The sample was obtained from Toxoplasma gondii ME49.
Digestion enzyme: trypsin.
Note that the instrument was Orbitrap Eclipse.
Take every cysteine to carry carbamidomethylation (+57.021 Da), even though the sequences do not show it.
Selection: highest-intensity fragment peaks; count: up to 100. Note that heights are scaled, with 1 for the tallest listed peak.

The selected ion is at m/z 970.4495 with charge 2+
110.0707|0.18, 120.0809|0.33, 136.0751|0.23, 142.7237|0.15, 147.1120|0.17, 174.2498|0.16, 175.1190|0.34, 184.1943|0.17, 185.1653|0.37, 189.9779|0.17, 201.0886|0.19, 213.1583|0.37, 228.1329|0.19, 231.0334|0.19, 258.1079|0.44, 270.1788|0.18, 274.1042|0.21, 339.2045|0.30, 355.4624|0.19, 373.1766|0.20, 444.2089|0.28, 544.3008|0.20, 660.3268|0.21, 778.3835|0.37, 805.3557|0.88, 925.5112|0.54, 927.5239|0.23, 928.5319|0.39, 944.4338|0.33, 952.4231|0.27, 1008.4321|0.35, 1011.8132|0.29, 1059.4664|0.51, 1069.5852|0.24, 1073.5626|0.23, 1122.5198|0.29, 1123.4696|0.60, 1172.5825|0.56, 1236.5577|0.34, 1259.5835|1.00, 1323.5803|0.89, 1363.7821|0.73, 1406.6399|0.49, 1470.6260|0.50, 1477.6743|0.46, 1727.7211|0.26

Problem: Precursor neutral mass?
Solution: Computed: 1938.884 Da. Method: (m/z − 1.00728) × 2.

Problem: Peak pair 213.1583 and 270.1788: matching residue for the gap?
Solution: Taking the difference yields 57.0205, in agreement with glycine (G), residue mass 57.0215.

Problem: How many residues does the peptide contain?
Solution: The peptide is 17 residues long.

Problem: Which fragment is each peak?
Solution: y1 = 175.12, y6 = 778.38, y8 = 1008.43, y9 = 1123.47, y10 = 1236.56, y11 = 1323.58, y12 = 1470.63, y15 = 1727.72, b2 = 213.16, b3 = 270.18, y8-CH4SO = 944.43, y9-CH4SO = 1059.47, y11-CH4SO = 1259.58, y12-CH4SO = 1406.64, y13-CH4SO = 1477.67, a2 = 185.17, internal GEA = 258.11, immonium F = 120.08

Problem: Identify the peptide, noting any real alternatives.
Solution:
- VLGEAFSLDDDEDM[Oxidation]VIR (0.99)

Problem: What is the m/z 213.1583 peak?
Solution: Ion: b2. m/z: 213.1583. Corresponds to the first 2 residues (VL), charge 1+.

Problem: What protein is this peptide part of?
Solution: Elongation factor 2 family protein (TGME49_286080, S8GGS4), residues 548 to 564.

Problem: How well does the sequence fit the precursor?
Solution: The calculated m/z comes out at 970.4513, for an error of -1.9 ppm.

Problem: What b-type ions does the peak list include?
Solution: b2 and b3.